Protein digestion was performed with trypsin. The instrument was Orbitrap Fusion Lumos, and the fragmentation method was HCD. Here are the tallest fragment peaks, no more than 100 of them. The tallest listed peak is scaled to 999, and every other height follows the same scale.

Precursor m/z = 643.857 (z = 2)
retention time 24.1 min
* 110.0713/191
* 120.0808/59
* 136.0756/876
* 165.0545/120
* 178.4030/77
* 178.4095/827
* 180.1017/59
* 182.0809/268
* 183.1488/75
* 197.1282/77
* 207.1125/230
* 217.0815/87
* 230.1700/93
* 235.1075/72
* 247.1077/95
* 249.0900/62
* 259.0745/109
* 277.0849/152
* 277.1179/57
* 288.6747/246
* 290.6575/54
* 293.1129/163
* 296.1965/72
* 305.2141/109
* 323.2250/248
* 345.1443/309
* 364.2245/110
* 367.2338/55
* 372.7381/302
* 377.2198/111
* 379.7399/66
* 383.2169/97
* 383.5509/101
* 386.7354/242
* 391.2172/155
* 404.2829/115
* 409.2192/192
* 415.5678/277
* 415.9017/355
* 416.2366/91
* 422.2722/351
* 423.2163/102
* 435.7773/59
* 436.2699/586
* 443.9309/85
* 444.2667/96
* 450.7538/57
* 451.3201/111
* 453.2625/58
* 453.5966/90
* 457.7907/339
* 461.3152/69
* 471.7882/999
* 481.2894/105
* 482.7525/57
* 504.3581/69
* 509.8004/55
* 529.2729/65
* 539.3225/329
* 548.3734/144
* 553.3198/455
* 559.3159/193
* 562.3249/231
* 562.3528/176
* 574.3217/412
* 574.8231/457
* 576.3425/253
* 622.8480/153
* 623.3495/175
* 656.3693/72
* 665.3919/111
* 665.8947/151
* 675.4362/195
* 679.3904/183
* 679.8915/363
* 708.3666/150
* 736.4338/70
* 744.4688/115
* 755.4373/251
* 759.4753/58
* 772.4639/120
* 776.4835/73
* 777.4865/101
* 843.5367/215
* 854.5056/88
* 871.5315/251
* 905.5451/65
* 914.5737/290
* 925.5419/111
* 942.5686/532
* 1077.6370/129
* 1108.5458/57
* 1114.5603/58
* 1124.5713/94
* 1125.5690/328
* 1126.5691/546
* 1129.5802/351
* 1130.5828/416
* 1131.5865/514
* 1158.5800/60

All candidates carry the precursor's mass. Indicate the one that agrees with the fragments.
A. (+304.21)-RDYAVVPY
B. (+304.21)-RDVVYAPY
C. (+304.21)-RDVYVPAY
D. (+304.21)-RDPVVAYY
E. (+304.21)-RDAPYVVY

Choice D ((+304.21)-RDPVVAYY). Matched b and y ions: 4 for A, 4 for B, 4 for C, 11 for D and 4 for E.

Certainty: secure, 98%
What each peak is: imm(Y) at 136.0756, y1 at 182.0809, int PVV at 296.1965, tag ion at 305.2141, y2 at 345.1443, int PVVA at 367.2338, b4(2+) at 386.7354, b5(2+) at 436.2699, b1 at 461.3152, b6(2+) at 471.7882, b7(2+) at 553.3198, b2-17 at 559.3159, b2 at 576.3425, b3-17 at 656.3693, a4 at 744.4688, b4-17 at 755.4373, b4 at 772.4639, a5 at 843.5367, b5-17 at 854.5056, b5 at 871.5315, a6 at 914.5737, b6-17 at 925.5419, b6 at 942.5686